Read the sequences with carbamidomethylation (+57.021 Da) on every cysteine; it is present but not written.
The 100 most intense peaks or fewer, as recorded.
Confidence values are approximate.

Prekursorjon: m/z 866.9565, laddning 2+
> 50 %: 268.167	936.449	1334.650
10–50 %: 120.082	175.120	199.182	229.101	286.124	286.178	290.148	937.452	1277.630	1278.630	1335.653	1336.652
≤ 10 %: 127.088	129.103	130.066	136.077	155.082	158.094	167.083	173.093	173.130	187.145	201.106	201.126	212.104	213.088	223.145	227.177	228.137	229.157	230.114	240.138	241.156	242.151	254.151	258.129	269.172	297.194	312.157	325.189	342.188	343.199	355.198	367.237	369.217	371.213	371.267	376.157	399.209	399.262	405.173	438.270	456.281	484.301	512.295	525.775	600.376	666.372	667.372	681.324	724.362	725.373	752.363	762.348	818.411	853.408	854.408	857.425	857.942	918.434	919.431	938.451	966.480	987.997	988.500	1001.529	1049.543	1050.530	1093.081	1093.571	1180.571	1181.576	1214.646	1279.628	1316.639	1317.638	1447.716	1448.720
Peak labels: 136.077 Imm-Y; 155.082 b2-H2O; 158.094 y1-NH3; 173.093 b2; 175.120 y1; 199.182 int LI-CO; 201.106 int PM-CO; 227.177 int LI; 229.101 int PM; 268.167 b3-H2O; 269.172 b3-H2O+i; 286.124 int GPM; 286.178 b3; 290.148 y2; 342.188 int PMI; 369.217 int IPSA; 371.267 a4; 399.209 int IGPM; 399.262 b4; 405.173 y3; 438.270 b5-H2O; 456.281 b5; 666.372 b7-H2O; 667.372 b7-H2O+i; 681.324 y5; 724.362 y13^2; 752.363 y6; 857.942 parent-H2O^2; 918.434 y8-H2O; 919.431 y8-NH3; 936.449 y8; 937.452 y8+i; 938.451 y8+2i; 1049.543 y9; 1180.571 y10; 1181.576 y10+i; 1277.630 y11; 1278.630 y11+i; 1279.628 y11+2i; 1316.639 y12-H2O; 1317.638 y12-H2O+i; 1334.650 y12; 1335.653 y12+i; 1336.652 y12+2i
Match: ATLIGPMIPSAYLDDR [confident, 99%]
Modifications: none
Molecular formula: C77H125N19O24S
Monoisotopic mass: 1731.8866 Da
Matched intensity: 80%
Bond coverage: 12 of 15
Order not fixed by the main ion series: A1-T2, P9-S10, Y12-L13

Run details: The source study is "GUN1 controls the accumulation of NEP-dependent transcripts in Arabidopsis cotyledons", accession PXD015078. Origin (species): Arabidopsis thaliana. Recorded for this sample: strain: Col-0; genotype: wild type; material: seedlings (cotyledons); treatment: lincomycin; time: 6 days after sowing; extract: soluble protein fraction. Protease for the digest: trypsin. MS used: Q Exactive.